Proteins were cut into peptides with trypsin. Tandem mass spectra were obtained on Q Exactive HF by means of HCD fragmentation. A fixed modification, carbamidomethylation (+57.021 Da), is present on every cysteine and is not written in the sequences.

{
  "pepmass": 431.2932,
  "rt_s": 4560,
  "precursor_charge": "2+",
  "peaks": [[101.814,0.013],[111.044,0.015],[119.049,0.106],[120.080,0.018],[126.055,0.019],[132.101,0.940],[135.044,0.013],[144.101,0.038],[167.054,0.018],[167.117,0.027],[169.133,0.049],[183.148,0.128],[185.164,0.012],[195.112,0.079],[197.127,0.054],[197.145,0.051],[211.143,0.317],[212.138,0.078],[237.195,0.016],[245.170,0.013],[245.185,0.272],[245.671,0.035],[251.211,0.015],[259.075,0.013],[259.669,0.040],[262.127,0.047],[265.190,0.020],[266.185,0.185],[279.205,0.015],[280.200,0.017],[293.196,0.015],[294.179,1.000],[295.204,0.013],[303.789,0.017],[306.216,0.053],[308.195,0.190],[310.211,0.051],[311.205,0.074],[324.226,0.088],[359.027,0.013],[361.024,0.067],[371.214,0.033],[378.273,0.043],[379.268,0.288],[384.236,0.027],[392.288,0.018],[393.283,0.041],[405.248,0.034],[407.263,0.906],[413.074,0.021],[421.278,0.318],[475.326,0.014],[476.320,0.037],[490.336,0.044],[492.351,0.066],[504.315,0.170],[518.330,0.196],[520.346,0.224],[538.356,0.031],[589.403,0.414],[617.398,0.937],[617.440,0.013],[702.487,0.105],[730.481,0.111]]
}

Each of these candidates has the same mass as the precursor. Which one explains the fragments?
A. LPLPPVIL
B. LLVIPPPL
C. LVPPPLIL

Best fit: A
Matched b and y ions: 9 for A, 2 for B and 7 for C.

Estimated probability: 98%
Ions assigned: 132.101 is y1, 245.185 is y2, 538.356 is y5, 211.143 is b2, 324.226 is b3, 421.278 is b4, 518.330 is b5, 617.398 is b6, 730.481 is b7, 306.216 is b3-18, 183.148 is a2, 393.283 is a4, 490.336 is a5, 589.403 is a6, 702.487 is a7, 167.117 is int(PP-28), 169.133 is int(PV-28), 195.112 is int(PP), 197.127 is int(PV), 294.179 is int(PPV), 308.195 is int(PLP), 310.211 is int(PVI), 405.248 is int(PLPP), 407.263 is int(LPPV), 504.315 is int(PLPPV)